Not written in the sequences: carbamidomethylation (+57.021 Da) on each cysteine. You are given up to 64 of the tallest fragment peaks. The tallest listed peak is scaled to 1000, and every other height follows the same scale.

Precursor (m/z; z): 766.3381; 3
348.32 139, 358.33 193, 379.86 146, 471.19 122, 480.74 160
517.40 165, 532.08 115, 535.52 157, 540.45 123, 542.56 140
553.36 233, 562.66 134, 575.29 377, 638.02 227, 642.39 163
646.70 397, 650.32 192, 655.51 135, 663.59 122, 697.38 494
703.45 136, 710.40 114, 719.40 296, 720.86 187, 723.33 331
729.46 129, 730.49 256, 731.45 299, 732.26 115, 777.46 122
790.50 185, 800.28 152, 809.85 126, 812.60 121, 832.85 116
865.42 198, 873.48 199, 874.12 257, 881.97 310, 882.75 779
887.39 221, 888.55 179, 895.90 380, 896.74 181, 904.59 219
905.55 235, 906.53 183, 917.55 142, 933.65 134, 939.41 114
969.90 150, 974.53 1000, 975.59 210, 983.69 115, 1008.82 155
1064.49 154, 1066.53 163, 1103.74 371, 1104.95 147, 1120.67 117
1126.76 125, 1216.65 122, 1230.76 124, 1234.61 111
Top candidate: GM(+31.99)GAWPSWTLNCQNSDTLAR
Certainty: unlikely
Lower-ranked matches: GMGAW(+31.99)PSWTLNCQNSDTLAR [unlikely]
Same sequence; the site is what is uncertain.
Neutral mass: 2295.992 Da
Identified fragments, assuming the first: y5 at 575.29, y8 at 904.59, y9 at 1064.49, y11^2+ at 646.70, y15^2+ at 881.97, y19^2+ at 1120.67, b7 at 719.40, b8 at 905.55, b8-H2O or y8-NH3 at 887.39

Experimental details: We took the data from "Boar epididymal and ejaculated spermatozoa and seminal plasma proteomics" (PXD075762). The sample derives from Sus scrofa domesticus. Sample details: strain: Pietrain; material: ejaculated spermatozoa; health: mature fertile; fraction: gel band 18; extract: SDS extraction, SDS-PAGE in-gel tryptic digest. Proteins were digested with trypsin. How were the spectra acquired? On LTQ Orbitrap Velos, using CID. The fragment scans are low resolution (about ±0.5 m/z).